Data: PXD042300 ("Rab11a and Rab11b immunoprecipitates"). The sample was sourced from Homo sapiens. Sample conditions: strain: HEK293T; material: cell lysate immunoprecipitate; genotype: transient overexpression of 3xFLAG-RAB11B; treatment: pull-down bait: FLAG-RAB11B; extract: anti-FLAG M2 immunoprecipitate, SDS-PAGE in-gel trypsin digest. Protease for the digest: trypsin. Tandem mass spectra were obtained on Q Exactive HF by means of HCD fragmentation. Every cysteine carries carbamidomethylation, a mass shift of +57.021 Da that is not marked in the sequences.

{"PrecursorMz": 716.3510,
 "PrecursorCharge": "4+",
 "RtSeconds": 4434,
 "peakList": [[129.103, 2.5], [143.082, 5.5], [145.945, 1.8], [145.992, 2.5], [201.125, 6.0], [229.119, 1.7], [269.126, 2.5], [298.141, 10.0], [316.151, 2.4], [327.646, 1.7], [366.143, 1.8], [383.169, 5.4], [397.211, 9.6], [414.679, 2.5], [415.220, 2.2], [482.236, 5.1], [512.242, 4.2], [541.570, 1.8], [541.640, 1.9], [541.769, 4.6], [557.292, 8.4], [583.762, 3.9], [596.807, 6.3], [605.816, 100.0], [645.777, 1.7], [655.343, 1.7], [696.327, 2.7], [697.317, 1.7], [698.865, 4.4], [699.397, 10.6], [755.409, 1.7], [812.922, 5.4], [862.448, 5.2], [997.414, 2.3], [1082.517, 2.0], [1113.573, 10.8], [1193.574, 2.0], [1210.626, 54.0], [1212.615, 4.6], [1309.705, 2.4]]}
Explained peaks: -
Match: unassigned
Neutral mass: 2861.375 Da